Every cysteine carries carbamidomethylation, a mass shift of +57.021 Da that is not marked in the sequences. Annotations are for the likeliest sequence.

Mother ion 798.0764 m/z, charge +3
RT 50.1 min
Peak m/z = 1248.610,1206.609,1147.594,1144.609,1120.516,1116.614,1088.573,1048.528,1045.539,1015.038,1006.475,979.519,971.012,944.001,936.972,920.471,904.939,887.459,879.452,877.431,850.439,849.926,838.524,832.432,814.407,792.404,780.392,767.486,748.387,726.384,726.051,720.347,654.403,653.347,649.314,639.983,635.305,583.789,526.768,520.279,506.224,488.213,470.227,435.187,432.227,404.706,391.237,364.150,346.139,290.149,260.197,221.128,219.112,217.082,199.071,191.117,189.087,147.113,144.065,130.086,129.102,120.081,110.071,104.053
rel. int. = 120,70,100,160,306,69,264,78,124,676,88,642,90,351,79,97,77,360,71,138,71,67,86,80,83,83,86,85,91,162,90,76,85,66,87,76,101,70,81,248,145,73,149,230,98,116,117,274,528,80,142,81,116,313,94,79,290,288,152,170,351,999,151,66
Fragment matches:
y1 +K	147.113
y2 +I	260.197
y3 +M	391.237
y4 +E	520.279
y5 +D	635.305
y6 +I	748.387
y7 +E	877.431
y8 +E	1006.475
y9 +N	1120.516
y10 +K	1248.610
y15++	887.459
y16++ +L	944.001
y17++ +A	979.519
y18++ +A	1015.038
y19++ +F	1088.573
y19+++	726.051
b2 +DT	217.082
b3 +F	364.150
b4 +A	435.187
b5 +A	506.224
b8 +LGR	832.432
b10 +VN	1045.539
b11 +V	1144.609
b16++	879.452
b17++ +D	936.972
y1-H2O	129.102
y1-NH3	130.086
y14-NH3++	850.439
y17-NH3++	971.012
b2-H2O	199.071
b3-H2O	346.139
b5-H2O	488.213
a2	189.087
a11	1116.614
precursor-NH3+++	792.404
int FA-CO	191.117
int FA	219.112
int FAA	290.149
imm. M	104.053
imm. F	120.081
y19+++ 13C	726.384
Candidates, best first:
#1 DTFAALGRVNVKNEEIDEMIK - 99%
Elemental formula: C103H170N28O35S
Calculated mass: 2391.2104 Da
Backbone bonds with an ion: 17 of 20
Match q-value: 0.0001
Taxon: Homo sapiens
Order not shown by the fragments: D1-T2, G7-R8, V9-N10

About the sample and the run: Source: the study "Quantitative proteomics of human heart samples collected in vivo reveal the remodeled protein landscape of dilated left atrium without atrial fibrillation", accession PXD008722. The material is from Homo sapiens. Sample conditions: material: right atrium biopsy; clinical group: mitral valve regurgitation; fraction: 2. The protein sample was treated with trypsin for digestion. MS2 spectra: HCD, acquired on Q Exactive.